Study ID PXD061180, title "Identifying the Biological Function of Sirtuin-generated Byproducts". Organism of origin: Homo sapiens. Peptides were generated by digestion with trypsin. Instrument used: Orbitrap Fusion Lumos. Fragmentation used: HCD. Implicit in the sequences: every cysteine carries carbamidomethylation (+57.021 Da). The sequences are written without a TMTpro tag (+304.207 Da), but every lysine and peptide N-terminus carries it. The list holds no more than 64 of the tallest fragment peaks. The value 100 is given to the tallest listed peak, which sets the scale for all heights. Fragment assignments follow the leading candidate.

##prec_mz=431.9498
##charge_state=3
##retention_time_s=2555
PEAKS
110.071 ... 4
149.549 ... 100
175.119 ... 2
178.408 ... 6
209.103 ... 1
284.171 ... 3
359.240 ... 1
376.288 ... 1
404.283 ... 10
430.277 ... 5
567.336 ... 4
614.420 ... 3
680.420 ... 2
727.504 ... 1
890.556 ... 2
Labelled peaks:
- 175.119: y1
- 359.240: y3
- 430.277: y4
- 567.336: y5
- 284.171: y5²⁺
- 680.420: y6
- 890.556: y8
- 404.283: b1
- 614.420: b3
- 727.504: b4
- 376.288: a1
- 110.071: imm(H)
Top candidate: VPLLHAAIR (prob. 0.99)
Elemental formula: C54[13C]7H105N15[15N]2O13 | Explained intensity: 26% | Bond coverage: 6 of 8 | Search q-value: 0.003 | From protein: Sorbitol dehydrogenase (SORD, Q00796) | Organism: Homo sapiens